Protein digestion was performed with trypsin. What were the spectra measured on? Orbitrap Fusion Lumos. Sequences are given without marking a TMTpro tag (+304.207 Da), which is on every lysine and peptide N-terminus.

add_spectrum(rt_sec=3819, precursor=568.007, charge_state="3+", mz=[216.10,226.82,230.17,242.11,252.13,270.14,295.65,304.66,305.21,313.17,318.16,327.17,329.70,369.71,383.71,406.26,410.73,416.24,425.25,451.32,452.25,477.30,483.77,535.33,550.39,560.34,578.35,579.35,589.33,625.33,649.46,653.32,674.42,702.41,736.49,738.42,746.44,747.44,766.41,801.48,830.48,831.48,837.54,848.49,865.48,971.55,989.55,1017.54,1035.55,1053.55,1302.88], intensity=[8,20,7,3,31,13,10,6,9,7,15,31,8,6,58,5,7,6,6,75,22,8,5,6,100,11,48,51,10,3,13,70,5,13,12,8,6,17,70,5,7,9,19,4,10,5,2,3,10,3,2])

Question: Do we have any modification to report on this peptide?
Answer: Affirmative: oxidation on M1.

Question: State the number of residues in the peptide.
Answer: 10 residues long.

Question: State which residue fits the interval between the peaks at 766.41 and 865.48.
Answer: The gap equals 99.07 and corresponds to valine (V), which has a residue mass of 99.07.

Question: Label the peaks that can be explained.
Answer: [(305.21, "intact tag"), (451.32, "y1"), (452.25, "b1"), (550.39, "y2"), (589.33, "b3-64"), (625.33, "a3"), (649.46, "y3"), (653.32, "b3"), (702.41, "b4-64"), (736.49, "y4"), (738.42, "a4"), (766.41, "b4"), (801.48, "b5-64"), (837.54, "y5"), (865.48, "b5"), (1035.55, "b7-18"), (1053.55, "b7")]

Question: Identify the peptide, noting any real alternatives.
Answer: M[Oxidation]SNLVTSVVK (confident, 99%)